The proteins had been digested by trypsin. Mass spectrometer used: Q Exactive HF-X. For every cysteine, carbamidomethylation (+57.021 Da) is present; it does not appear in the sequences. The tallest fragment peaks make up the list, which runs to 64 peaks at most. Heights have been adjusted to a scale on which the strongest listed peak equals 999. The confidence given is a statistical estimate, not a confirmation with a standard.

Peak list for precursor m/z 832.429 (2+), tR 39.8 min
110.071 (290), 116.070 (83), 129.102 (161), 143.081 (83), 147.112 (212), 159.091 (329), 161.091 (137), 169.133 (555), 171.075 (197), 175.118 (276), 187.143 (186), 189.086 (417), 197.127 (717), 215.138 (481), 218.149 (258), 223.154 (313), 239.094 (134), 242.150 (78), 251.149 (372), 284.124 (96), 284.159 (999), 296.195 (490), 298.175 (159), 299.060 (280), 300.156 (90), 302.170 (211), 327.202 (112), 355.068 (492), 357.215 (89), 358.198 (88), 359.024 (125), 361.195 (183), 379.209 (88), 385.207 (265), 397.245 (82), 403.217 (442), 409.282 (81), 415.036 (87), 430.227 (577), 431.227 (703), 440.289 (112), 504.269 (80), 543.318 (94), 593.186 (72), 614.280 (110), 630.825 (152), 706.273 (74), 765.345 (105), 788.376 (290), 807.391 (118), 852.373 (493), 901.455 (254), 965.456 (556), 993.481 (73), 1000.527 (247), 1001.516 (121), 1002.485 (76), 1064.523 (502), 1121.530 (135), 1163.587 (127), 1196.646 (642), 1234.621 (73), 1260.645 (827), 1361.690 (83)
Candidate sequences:
#1 STLTPVVISNM(ox)DEIK as its M+1 isotope (90%)
Mods: oxidation on M11; Elemental formula: C71H123N17O26S; Calculated monoisotopic mass: 1661.8546 Da; Bonds covered: 10 of 14; Neutral mass: 1662.843 Da (M+1 peak); Order not fixed by the main ion series: S1-T2, N10-M11, D12-I14
Assignments:
110.071 290 unknown
116.070 83 unknown
129.102 161 y1-H2O
143.081 83 unknown
147.112 212 y1
159.091 329 unknown
161.091 137 a2
169.133 555 unknown
171.075 197 b2-H2O
175.118 276 unknown
187.143 186 unknown
189.086 417 b2
197.127 717 unknown
215.138 481 unknown
218.149 258 unknown
223.154 313 unknown
239.094 134 unknown
242.150 78 unknown
251.149 372 unknown
284.124 96 unknown
284.159 999 b3-H2O
296.195 490 internal-PVV
298.175 159 internal-TPV
299.060 280 unknown
300.156 90 unknown
302.170 211 b3
327.202 112 unknown
355.068 492 unknown
357.215 89 unknown
358.198 88 unknown
359.024 125 unknown
361.195 183 unknown
379.209 88 unknown
385.207 265 b4-H2O
397.245 82 internal-TPVV
403.217 442 b4
409.282 81 internal-PVVI
415.036 87 unknown
430.227 577 unknown
431.227 703 unknown
440.289 112 unknown
504.269 80 y4
543.318 94 unknown
593.186 72 unknown
614.280 110 unknown
630.825 152 y11^2
706.273 74 unknown
765.345 105 y6
788.376 290 y7-CH4SO
807.391 118 unknown
852.373 493 y7
901.455 254 y8-CH4SO
965.456 556 y8
993.481 73 unknown
1000.527 247 y9-CH4SO
1001.516 121 unknown
1002.485 76 unknown
1064.523 502 y9
1121.530 135 unknown
1163.587 127 y10
1196.646 642 y11-CH4SO
1234.621 73 unknown
1260.645 827 y11
1361.690 83 y12
Likely also present: HLQVAEEWQIPDAK, charge 2, m/z 832.43; its peaks: y2 218.149, b2 251.149, b3 379.209, y4 430.227, b7 807.391, b9 1121.530, b10 1234.621